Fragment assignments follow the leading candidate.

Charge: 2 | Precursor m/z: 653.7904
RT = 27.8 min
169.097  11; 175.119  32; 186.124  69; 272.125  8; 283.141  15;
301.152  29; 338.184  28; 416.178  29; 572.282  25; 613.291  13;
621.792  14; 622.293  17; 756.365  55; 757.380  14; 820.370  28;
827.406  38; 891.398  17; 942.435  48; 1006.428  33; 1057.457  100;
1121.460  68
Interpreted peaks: 175.12: y1, 338.18: y2, 572.28: y4, 820.37: y6, 891.40: y7, 1006.43: y8, 1121.46: y9, 186.12: b2, 301.15: b3, 416.18: b4, 756.37: y6-CH4SO, 827.41: y7-CH4SO, 942.44: y8-CH4SO, 1057.46: y9-CH4SO, 169.10: b2-NH3, 283.14: b3-H2O, 621.79: precursor-CH4SO(2+), 622.29: precursor-CH4SO(2+) M+1
Candidate sequences:
  GKDDATM(ox)AYYR (firm)
Modifications: oxidation on M7; Chemical formula: C55H83N15O20S; Calculated monoisotopic mass: 1305.5660 Da; Mass error: +0.2 ppm; Explained intensity: 95%; Backbone bonds with an ion: 7 of 10; Measured neutral mass: 1305.566 Da

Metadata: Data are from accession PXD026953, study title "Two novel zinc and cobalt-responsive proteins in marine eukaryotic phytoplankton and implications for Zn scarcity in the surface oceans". The sample: organism: Thalassiosira pseudonana; strain: CCMP1335; material: whole cells; treatment: cobalt added (no zinc); time: log phase; medium: EDTA-buffered trace metal seawater medium. Peptides were generated by digestion with trypsin. Data acquired on Q Exactive.